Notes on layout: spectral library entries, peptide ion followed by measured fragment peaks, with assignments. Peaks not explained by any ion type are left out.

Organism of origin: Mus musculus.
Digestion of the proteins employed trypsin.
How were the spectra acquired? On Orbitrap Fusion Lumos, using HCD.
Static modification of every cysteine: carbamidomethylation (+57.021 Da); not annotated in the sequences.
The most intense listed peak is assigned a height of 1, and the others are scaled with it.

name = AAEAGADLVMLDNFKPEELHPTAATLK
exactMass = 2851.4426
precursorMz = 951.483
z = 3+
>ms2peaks
- 129.10 = 0.20 y1-H2O
- 143.08 = 0.52 b2
- 147.11 = 0.06 y1
- 155.08 = 0.05 internal TA-H2O
- 173.09 = 0.08 internal TA
- 200.10 = 0.09 internal AGA
- 201.09 = 0.17 internal AE
- 229.12 = 0.09 internal DL
- 230.08 = 0.07 internal DN
- 244.09 = 0.13 internal GAD
- 258.11 = 0.05 internal EAG
- 260.20 = 0.05 y2
- 272.12 = 0.47 b3
- 276.17 = 0.05 internal FK
- 315.13 = 0.13 internal AGAD
- 328.19 = 0.10 internal DLV
- 341.18 = 0.05 internal PTAA
- 343.16 = 0.17 b4
- 356.15 = 0.06 internal PEE
- 357.18 = 0.12 internal GADL
- 360.16 = 0.05 internal MLD
- 361.25 = 0.07 y3
- 432.28 = 0.08 y4
- 442.23 = 0.05 internal PTAAT
- 443.22 = 0.05 a6
- 469.23 = 0.06 internal PEEL
- 471.22 = 0.06 b6
- 474.20 = 0.06 internal MLDN
- 503.32 = 0.07 y5
- 586.25 = 0.10 b7
- 606.29 = 0.13 internal PEELH
- 653.85 = 0.07 y12++
- 683.41 = 0.07 y7-H2O
- 699.33 = 0.08 b8
- 701.42 = 0.76 y7
- 820.46 = 0.05 y8-H2O
- 838.48 = 0.15 y8
- 848.45 = 0.07 y15++
- 905.97 = 0.07 y16++
- 962.51 = 0.09 y17++
- 1019.52 = 0.06 y18-NH3++
- 1028.04 = 0.23 y18++
- 1028.54 = 0.32 y18++ M+1
- 1077.56 = 0.17 y19++
- 1134.10 = 0.06 y20++
- 1191.61 = 0.07 y21++
- 1288.68 = 0.09 y12-H2O
- 1306.70 = 1.00 y12
- 1434.80 = 0.18 y13
- 1581.87 = 0.05 y14
- 1695.89 = 0.08 y15
- 1810.91 = 0.12 y16
- 1923.99 = 0.06 y17
//
Probability: 0.90

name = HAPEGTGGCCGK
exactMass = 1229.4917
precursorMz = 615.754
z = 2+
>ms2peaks
- 129.10 = 0.15 y1-H2O
- 130.09 = 0.05 y1-NH3
- 147.11 = 0.17 y1
- 181.11 = 0.53 a2
- 209.10 = 1.00 b2
- 364.17 = 0.06 y3
- 524.19 = 0.07 y4
- 638.25 = 0.14 y6
- 796.31 = 0.29 y8
- 907.35 = 0.07 y9-H2O
- 925.36 = 0.09 y9
- 1022.40 = 0.97 y10
- 1093.45 = 0.14 y11
//
Probability: 0.99